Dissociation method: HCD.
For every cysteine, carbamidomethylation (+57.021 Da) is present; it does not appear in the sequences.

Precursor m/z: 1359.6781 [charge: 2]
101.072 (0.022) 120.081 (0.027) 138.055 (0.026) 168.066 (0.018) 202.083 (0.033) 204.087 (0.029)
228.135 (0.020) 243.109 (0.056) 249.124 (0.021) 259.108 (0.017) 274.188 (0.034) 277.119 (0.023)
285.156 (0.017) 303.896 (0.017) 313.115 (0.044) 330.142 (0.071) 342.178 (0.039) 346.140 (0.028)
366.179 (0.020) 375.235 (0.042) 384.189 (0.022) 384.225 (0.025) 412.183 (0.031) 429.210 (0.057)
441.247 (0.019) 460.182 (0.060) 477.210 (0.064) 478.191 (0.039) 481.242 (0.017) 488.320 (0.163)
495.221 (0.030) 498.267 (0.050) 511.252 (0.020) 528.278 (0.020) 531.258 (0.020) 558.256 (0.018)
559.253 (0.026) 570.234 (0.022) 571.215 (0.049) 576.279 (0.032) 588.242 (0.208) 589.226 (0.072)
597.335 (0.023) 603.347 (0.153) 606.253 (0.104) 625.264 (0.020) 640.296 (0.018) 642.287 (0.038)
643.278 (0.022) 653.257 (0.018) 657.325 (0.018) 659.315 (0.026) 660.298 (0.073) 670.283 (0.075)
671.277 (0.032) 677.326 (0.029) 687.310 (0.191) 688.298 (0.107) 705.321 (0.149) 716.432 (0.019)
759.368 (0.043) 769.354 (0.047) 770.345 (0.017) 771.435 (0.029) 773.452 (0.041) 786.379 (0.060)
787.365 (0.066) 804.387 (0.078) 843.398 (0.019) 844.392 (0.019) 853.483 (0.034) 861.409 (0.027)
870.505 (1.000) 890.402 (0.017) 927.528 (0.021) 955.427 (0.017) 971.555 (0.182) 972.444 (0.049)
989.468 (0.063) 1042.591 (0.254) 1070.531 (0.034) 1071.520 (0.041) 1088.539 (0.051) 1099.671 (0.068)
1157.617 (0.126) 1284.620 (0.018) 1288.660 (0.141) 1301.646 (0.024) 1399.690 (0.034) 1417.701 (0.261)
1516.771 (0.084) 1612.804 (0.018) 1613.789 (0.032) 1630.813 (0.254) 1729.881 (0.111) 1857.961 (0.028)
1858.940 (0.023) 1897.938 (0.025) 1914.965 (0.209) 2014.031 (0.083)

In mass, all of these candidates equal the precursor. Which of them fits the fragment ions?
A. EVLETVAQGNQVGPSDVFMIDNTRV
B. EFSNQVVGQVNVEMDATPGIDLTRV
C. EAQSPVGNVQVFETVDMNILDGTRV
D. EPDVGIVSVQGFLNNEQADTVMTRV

B fits best.

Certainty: near certain, 99%
Marked peaks:
y2+: 274.188
y3+: 375.235
y4+: 488.320
y5+: 603.347
y6+: 716.432
y7+: 773.452
y8+: 870.505
y9+: 971.555
y10+: 1042.591
y11+: 1157.617
y12+: 1288.660
y13+: 1417.701
y14+: 1516.771
y15+: 1630.813
y16+: 1729.881
y18+: 1914.965
y19+: 2014.031
b2+: 277.119
b4+: 478.191
b5+: 606.253
b6+: 705.321
b7+: 804.387
b8+: 861.409
b9+: 989.468
b10+: 1088.539
b12+: 1301.646
y8-NH3+: 853.483
y13-H2O+: 1399.690
y15-H2O+: 1612.804
y15-NH3+: 1613.789
y18-NH3+: 1897.938
b2-H2O+: 259.108
b3-H2O+: 346.140
b4-H2O+: 460.182
b5-H2O+: 588.242
b5-NH3+: 589.226
b6-H2O+: 687.310
b6-NH3+: 688.298
b7-H2O+: 786.379
b7-NH3+: 787.365
b8-H2O+: 843.398
b8-NH3+: 844.392
b9-NH3+: 972.444
b10-H2O+: 1070.531
b10-NH3+: 1071.520
b12-NH3+: 1284.620
a2+: 249.124
a6+: 677.326
int. SN: 202.083
int. QV: 228.135
int. NQ: 243.109
int. VGQ: 285.156
int. SNQ: 330.142
int. NQV: 342.178
int. QVVG: 384.225
int. SNQV: 429.210
int. NQVV: 441.247
int. FSNQ: 477.210
imm(Q): 101.072
imm(F): 120.081